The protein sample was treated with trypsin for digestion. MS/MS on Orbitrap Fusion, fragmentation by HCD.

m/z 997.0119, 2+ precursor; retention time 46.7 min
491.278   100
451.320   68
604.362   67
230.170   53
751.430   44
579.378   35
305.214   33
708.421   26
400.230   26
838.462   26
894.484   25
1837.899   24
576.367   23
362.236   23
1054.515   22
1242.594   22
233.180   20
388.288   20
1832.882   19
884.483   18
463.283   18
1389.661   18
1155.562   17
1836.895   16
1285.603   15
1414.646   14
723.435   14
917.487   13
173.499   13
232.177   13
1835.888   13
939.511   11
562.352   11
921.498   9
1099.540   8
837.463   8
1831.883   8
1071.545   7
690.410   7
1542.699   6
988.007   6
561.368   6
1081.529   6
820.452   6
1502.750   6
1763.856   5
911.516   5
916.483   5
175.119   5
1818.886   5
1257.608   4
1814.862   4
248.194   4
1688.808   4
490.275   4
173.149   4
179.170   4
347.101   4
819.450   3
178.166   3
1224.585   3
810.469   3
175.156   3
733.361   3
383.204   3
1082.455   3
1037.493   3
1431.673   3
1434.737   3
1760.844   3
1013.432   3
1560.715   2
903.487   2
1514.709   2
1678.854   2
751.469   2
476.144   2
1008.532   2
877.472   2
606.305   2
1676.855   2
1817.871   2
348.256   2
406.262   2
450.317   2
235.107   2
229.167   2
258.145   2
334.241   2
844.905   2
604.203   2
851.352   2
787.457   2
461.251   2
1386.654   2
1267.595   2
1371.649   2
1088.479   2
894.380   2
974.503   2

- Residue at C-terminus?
  That is lysine (K).

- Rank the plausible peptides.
  (+304.21)-GEIFSTC(+57.02)GEEQK(+304.21) [99%]

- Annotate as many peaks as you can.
  491.278: b(2); 451.320: y(1); 604.362: b(3); 751.430: b(4); 579.378: y(2); 305.214: cleaved tag; 708.421: y(3); 838.462: b(5); 894.484: y(5); 576.367: a(3); 362.236: b(1); 1054.515: y(6); 1242.594: y(8); 463.283: a(2); 1389.661: y(9); 1155.562: y(7); 1285.603: b(9); 1414.646: b(10); 723.435: a(4); 939.511: b(6); 562.352: y(2)-NH3; 921.498: b(6)-H2O; 1099.540: b(7); 837.463: y(4); 1071.545: a(7); 690.410: y(3)-H2O; 1542.699: b(11); 988.007: parent-H2O 2+; 561.368: y(2)-H2O; 1081.529: b(7)-H2O; 820.452: b(5)-H2O; 1502.750: y(10); 911.516: a(6); 1257.608: a(9); 347.101: int C(+57.02)GE; 819.450: y(4)-H2O; 1224.585: y(8)-H2O; 810.469: a(5); 1037.493: y(6)-NH3; 1514.709: a(11); 476.144: int C(+57.02)GEE; 235.107: int FS; 334.241: a(1); 1386.654: a(10); 1267.595: b(9)-H2O; 1371.649: y(9)-H2O

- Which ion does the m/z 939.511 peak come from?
  m/z 939.511 represents b(6), namely the first 6 residues (GEIFST), charge 1+.

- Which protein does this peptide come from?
  Microtubule-actin cross-linking factor 1 (Macf1, D3ZHV2), residues 3778 to 3789.

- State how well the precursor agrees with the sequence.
  Calculation gives m/z 997.0132, hence an error of -1.3 ppm.